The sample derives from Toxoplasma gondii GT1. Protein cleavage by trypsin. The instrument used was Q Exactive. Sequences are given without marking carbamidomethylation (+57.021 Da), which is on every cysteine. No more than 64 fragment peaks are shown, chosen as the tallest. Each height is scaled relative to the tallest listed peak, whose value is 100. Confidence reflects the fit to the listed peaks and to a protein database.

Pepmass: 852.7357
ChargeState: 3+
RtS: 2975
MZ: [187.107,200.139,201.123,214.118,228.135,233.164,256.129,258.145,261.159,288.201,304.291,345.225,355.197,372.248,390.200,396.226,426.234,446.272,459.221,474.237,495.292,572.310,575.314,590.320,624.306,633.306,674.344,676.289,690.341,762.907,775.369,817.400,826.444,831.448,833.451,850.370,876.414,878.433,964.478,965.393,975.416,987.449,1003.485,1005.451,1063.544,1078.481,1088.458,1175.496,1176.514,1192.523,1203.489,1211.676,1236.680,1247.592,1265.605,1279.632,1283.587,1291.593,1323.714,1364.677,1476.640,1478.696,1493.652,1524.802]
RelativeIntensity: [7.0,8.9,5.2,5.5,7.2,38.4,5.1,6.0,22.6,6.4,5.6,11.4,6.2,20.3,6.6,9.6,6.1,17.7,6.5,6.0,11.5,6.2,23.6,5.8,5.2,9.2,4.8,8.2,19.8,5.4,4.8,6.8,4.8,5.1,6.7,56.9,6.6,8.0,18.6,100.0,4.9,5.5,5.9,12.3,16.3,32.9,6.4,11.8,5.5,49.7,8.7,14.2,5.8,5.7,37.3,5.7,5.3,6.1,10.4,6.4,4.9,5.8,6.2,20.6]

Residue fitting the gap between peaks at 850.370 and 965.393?
Delta = 115.023; match: aspartate (D) (residue mass 115.027).

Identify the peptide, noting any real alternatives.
{"LFESIKDMVSDVNLDCDETGLR": "99%"}

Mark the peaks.
y8 965.393
y7 850.370
y10 1192.523
a2 233.164
b11 1265.605
y9 1078.481
y5 575.314
b2 261.159
y6 690.341
b8 964.478
y4 446.272
b9 1063.544
y10-NH3 1175.496
y3 345.225
b11++ 633.306
int. NL-CO 200.139
int. NL 228.135
int. VS 187.107
b3 390.200
b4-H2O 459.221
y2 288.201
b12 1364.677
y13 1493.652
b5-H2O 572.310
y11 1291.593
int. KDMV 474.237
b5 590.320
b11-H2O 1247.592
int. VN 214.118
int. SI 201.123
b11-H2O++ 624.306
y13-NH3 1476.640

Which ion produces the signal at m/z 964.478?
Assignment for m/z 964.478: b8, i.e. the first 8 residues (LFESIKDM), charge 1+.

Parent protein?
DNA sliding clamp PCNA (TGGT1_247460, A0A125YTT0), residues 15 to 36.

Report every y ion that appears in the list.
y2, y3, y4, y5, y6, y7, y8, y9, y10, y11 and y13.

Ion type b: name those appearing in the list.
b2, b3, b5, b8, b9, b11 and b12.